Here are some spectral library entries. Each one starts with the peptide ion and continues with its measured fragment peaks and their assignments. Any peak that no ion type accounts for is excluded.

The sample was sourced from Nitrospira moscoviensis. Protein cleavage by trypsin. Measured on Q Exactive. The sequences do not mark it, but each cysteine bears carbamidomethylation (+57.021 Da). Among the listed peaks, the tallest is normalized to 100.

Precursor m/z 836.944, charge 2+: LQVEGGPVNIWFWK
<pre>
120.080 26 (imm(F))
129.102 31 (y1-H2O+)
130.086 20 (y1-NH3+)
147.113 25 (y1+)
159.090 29 (imm(W))
225.122 23 (b2-NH3+)
242.149 100 (b2+)
311.170 15 (internal PVN)
333.188 22 (y2+)
341.217 10 (b3+)
480.258 9 (y3+)
649.326 7 (y4-NH3+)
666.334 28 (y4+)
1203.616 10 (y10+)
1431.724 7 (y12+)
</pre>
Est. probability: 99%

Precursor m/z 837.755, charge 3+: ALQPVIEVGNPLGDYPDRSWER
<pre>
175.118 23 (y1+)
185.127 28 (b2+)
185.163 4 (internal VI-CO)
197.128 30 (internal PV)
213.158 3 (internal VI)
242.148 8 (internal LQ)
243.132 7 (internal IE)
310.211 11 (internal PVI)
313.186 14 (b3+)
325.184 4 (internal QPV)
342.201 5 (internal VIE)
367.190 6 (y5++)
383.191 7 (internal PLGD)
439.254 16 (internal PVIE)
538.322 7 (internal PVIEV)
546.252 2 (y8-NH3++)
554.760 38 (y8++)
559.260 3 (y4-H2O+)
577.269 8 (y4+)
595.342 3 (internal PVIEVG)
716.345 3 (y5-NH3+)
733.371 18 (y5+)
737.339 3 (y12-NH3++)
737.840 3 (y12-NH3++ isotope)
745.851 17 (y12++)
802.874 5 (y13++)
831.382 30 (y14++)
872.401 3 (y15-NH3++)
880.916 29 (y15++)
928.424 7 (y7-NH3+)
936.431 9 (y16-H2O++)
1001.980 36 (y17++)
1051.514 15 (y18++)
1090.506 7 (y8-H2O+)
1091.032 4 (y19-H2O++)
1091.531 16 (y19-NH3++)
1100.040 100 (y19++)
1108.511 22 (y8+)
1155.562 5 (y20-NH3++)
1263.535 5 (y10-NH3+)
1473.671 7 (y12-NH3+)
</pre>
Est. probability: 99%

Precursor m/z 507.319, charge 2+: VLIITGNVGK
<pre>
72.081 71 (imm(V))
84.081 8 (imm(K-NH3))
86.097 100 (imm(L/I))
129.102 15 (y1-H2O+)
130.086 7 (y1-NH3+)
147.112 13 (y1+)
185.164 55 (a2+)
204.134 7 (y2+)
213.158 37 (b2+)
273.118 7 (internal TGN)
303.201 5 (y3+)
326.241 6 (b3+)
474.267 6 (y5+)
575.314 23 (y6+)
688.394 20 (y7+)
801.474 9 (y8+)
</pre>
Est. probability: 99%